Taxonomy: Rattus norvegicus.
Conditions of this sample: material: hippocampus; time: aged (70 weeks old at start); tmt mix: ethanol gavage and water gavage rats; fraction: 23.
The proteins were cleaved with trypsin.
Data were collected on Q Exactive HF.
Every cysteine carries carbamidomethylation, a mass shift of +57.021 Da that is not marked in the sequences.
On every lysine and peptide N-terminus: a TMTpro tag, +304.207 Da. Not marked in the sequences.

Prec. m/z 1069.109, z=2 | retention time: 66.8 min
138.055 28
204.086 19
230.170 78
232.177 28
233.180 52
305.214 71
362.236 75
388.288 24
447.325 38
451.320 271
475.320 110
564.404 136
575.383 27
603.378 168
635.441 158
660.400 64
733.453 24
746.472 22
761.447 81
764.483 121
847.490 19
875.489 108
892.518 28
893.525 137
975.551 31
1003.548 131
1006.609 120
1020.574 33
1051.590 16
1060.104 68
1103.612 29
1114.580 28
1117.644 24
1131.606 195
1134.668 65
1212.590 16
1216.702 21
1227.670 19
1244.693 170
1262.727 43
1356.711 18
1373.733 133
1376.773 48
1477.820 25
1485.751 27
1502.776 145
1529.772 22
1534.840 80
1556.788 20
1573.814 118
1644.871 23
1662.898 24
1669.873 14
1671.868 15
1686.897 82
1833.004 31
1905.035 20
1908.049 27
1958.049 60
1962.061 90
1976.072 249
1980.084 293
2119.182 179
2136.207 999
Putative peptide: GLQGTNQQLEEALK
Estimated probability: 99%
Chemical formula: C80[13C]14H159N21[15N]4O30; Monoisotopic mass: 2136.2036 Da; Bond coverage: 13 of 13; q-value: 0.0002; Order not shown by the fragments: none
Fragment matches:
| m/z | ion |
|---|---|
| 451.320 | y1 |
| 564.404 | y2 |
| 635.441 | y3 |
| 764.483 | y4 |
| 893.525 | y5 |
| 1006.609 | y6 |
| 1134.668 | y7 |
| 1262.727 | y8 |
| 1376.773 | y9 |
| 1477.820 | y10 |
| 1534.840 | y11 |
| 1662.898 | y12 |
| 362.236 | b1 |
| 475.320 | b2 |
| 603.378 | b3 |
| 660.400 | b4 |
| 761.447 | b5 |
| 875.489 | b6 |
| 1003.548 | b7 |
| 1131.606 | b8 |
| 1244.693 | b9 |
| 1373.733 | b10 |
| 1502.776 | b11 |
| 1573.814 | b12 |
| 1686.897 | b13 |
| 746.472 | y4-18 |
| 1117.644 | y7-17 |
| 1114.580 | b8-17 |
| 1227.670 | b9-17 |
| 1356.711 | b10-17 |
| 1485.751 | b11-17 |
| 1556.788 | b12-17 |
| 1669.873 | b13-17 |
| 447.325 | a2 |
| 575.383 | a3 |
| 733.453 | a5 |
| 847.490 | a6 |
| 975.551 | a7 |
| 1103.612 | a8 |
| 1216.702 | a9 |
| 1060.104 | precursor-18^2 |
| 305.214 | whole tag |